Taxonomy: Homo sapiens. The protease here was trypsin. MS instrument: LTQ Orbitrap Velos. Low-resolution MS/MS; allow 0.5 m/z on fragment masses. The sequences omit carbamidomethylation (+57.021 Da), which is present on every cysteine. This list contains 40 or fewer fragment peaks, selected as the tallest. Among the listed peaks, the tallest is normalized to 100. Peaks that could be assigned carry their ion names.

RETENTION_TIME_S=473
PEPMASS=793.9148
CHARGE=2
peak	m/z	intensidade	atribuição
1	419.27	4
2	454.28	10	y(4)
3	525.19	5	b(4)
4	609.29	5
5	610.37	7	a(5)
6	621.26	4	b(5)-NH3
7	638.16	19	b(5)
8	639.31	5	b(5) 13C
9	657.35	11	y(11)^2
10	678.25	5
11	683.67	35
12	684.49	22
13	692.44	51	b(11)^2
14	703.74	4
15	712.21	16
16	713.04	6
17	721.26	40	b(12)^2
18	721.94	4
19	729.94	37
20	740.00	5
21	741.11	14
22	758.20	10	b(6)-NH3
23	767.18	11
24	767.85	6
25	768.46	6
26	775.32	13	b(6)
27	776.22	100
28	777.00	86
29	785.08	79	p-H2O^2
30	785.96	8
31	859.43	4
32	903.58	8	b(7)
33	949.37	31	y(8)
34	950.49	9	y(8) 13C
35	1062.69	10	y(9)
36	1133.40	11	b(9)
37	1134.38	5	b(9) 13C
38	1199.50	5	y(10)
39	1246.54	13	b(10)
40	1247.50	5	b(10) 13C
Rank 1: CINHLHKTELHGK
Probability: 99%
Mods: only the fixed ones | Precursor error: +0.2 ppm | Share of listed intensity explained: 48% | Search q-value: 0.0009 | From protein: Scaffold attachment factor B1 (SAFB, Q15424) | Taxon: Homo sapiens | Order not fixed by the main ion series: C1-I2, T8-E9